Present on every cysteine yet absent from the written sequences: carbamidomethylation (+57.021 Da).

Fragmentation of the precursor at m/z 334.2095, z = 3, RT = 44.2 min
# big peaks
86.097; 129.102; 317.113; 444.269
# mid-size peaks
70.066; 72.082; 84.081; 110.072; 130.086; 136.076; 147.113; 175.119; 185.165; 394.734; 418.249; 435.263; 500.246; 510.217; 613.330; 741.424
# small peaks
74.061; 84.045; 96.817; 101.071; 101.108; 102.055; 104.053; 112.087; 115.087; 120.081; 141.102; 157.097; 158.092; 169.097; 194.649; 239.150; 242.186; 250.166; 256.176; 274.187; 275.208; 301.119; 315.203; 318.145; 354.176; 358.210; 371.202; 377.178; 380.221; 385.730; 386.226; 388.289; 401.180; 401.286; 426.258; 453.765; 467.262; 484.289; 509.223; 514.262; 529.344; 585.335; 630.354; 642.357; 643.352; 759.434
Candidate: IVRDELKK, probability 99%
Modifications: none
Formula: C44H81N13O13
Calculated monoisotopic mass: 999.6077 Da
Precursor error: -1.0 ppm
Intensity explained: 70%
Backbone bonds with an ion: 6 of 7
Neutral mass: 999.607 Da
Stretches of unproven order: R3-D4
Interpreted peaks: 72.082 [imm V], 74.061 [y1²⁺], 84.045 [imm E-H2O], 84.081 [imm K-NH3], 86.097 [imm L/I], 101.108 [imm K], 102.055 [imm E], 112.087 [imm R-NH3], 129.102 [y1-H2O], 130.086 [y1-NH3], 147.113 [y1], 185.165 [a2], 194.649 [y3²⁺], 242.186 [LK internal], 250.166 [y4-H2O²⁺], 256.176 [VR internal], 275.208 [y2], 371.202 [VRD internal], 385.730 [y6-H2O²⁺], 388.289 [y3], 394.734 [y6²⁺], 401.180 [RDE internal], 435.263 [y7-H2O²⁺], 444.269 [y7²⁺], 467.262 [b4-NH3], 484.289 [b4], 500.246 [VRDE internal], 514.262 [RDEL internal], 585.335 [a5], 613.330 [b5]

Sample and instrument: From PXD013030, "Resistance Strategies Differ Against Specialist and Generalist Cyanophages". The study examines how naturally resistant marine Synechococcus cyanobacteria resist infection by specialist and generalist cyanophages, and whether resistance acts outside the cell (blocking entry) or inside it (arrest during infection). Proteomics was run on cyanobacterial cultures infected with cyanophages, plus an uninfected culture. Enzymatic digestion was performed using trypsin. The instrument was Q Exactive, and the fragmentation method was HCD.